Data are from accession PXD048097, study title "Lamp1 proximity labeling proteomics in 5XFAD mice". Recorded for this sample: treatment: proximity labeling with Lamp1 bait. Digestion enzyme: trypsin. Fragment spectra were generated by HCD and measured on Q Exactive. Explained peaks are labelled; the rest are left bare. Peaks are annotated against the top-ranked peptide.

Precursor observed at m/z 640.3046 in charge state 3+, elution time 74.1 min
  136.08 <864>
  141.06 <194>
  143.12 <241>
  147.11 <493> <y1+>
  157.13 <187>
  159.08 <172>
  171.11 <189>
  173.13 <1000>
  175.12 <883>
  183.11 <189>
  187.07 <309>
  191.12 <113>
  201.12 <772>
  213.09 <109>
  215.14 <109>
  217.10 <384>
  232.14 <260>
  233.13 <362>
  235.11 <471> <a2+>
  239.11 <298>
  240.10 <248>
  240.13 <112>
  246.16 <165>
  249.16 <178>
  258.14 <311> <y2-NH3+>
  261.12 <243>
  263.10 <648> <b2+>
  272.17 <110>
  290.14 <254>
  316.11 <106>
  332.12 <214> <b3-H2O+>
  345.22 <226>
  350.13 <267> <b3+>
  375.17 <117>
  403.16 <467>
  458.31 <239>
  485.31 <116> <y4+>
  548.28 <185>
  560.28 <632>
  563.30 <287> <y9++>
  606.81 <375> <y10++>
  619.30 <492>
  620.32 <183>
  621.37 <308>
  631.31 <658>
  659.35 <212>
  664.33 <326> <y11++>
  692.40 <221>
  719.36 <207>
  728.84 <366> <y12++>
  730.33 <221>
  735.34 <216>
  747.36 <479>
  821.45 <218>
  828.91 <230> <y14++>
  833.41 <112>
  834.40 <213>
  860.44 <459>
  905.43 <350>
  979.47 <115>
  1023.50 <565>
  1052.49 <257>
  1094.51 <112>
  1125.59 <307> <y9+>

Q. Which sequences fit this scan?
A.
  FDSLEDSPEEREPLQK (prob. 99%)

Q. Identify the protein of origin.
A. Succinate dehydrogenase assembly factor 4, mitochondrial (Sdhaf4, Q8BTE0), residues 54 to 69.

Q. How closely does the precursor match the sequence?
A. m/z calculated: 640.3058. Resulting error: -1.9 ppm.